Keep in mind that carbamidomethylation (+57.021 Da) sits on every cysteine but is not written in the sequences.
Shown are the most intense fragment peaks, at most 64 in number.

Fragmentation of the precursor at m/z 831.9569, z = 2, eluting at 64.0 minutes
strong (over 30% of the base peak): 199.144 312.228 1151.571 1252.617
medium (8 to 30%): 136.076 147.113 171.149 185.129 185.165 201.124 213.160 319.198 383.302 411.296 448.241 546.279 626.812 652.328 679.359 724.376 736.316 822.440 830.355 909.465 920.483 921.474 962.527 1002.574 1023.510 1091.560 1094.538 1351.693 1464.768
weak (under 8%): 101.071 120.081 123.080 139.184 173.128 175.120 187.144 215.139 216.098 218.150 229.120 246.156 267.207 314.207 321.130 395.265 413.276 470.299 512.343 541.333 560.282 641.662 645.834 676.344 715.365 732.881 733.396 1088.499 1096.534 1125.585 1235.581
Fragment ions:
147.113	y1 +K
218.150	y2 +A
319.198	y3 +T
448.241	y4 +E
652.328	y6 +GF
822.440	y8 +GI
909.465	y9 +S
1023.510	y10 +N
1094.538	y11 +A
1151.571	y12 +G
1252.617	y13 +T
626.812	y13^2
1351.693	y14 +V
676.344	y14^2
1464.768	y15 +L
732.881	y15^2
199.144	b2 +VV
312.228	b3 +L
411.296	b4 +V
512.343	b5 +T
201.124	y2-NH3
1235.581	y13-NH3
724.376	y15-NH3^2
171.149	a2
383.302	a4
185.165	internal VL-CO
213.160	internal VL
314.207	internal LVT
413.276	internal VLVT
120.081	F immonium
Plausible peptides:
1. VVLVTGANSGIGFETAK: 99%
Chemical formula: C74H123N19O24; Precursor mass error: +0.2 ppm; Share of listed intensity explained: 71%; Backbone bonds with an ion: 13 of 16

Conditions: Sample from Rattus norvegicus. The sample: strain: Sprague-Dawley; material: primary hippocampal neurons; extract: streptavidin pull-down of biotinylated proteins. Digestion enzyme: trypsin. Precursor fragmentation: HCD.